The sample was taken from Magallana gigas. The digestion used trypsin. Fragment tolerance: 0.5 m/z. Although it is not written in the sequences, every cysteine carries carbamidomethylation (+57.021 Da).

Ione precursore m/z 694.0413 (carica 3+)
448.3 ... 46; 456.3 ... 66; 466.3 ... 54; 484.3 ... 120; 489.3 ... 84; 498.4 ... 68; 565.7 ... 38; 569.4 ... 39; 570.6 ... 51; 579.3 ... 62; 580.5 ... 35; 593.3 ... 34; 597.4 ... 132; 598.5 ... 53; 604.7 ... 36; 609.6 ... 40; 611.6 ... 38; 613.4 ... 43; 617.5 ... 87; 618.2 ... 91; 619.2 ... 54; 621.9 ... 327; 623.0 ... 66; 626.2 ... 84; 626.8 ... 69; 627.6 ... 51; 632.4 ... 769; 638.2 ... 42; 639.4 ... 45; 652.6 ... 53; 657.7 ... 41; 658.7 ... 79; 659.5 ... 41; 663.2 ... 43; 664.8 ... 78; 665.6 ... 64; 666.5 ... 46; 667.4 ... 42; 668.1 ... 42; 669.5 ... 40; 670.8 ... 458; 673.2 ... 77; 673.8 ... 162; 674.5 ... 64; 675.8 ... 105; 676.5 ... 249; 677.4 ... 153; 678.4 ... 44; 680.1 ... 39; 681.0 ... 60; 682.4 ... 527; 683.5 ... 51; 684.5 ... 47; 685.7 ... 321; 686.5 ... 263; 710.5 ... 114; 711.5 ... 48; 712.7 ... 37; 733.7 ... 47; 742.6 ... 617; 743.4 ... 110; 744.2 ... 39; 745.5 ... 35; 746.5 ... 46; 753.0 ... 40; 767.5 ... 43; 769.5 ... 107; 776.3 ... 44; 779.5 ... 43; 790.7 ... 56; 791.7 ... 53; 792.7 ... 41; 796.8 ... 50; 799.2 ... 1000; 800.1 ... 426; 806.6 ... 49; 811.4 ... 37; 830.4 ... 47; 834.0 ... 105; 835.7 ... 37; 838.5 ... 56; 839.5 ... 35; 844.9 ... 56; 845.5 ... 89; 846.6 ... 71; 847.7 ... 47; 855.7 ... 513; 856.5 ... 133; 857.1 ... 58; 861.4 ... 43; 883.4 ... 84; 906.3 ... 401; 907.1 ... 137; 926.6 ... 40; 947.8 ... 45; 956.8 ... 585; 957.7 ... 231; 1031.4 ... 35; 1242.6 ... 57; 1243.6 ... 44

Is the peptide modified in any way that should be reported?
No, there is none to report.

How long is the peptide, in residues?
Residue count: 19.

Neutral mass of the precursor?
The m/z less the proton mass (1.00728), all multiplied by 3, is 2079.102 Da.

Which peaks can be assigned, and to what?
498.4: y4 | 845.5: y7 +FAE | 1031.4: y9 +GE | 1242.6: y11 +PN | 621.9: y11²⁺ | 685.7: y12²⁺ +K | 742.6: y13²⁺ +L | 799.2: y14²⁺ +L | 855.7: y15²⁺ +L | 906.3: y16²⁺ +T | 956.8: y17²⁺ +T | 670.8: y18³⁺ +P | 484.3: b5 | 597.4: b6 +L | 710.5: b7 +L | 838.5: b8 +K | 618.2: b12²⁺ | 598.5: b6 M+1 | 711.5: b7 M+1 | 839.5: b8 M+1 | 1243.6: y11 M+1

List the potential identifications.
1. APTTLLLKPNGEFAEFGFK: near certain, 99%

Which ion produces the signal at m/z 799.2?
m/z 799.2 = y14²⁺; the last 14 residues (LLKPNGEFAEFGFK), charge 2+.

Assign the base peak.
m/z 799.2 represents y14²⁺, namely the last 14 residues (LLKPNGEFAEFGFK), charge 2+.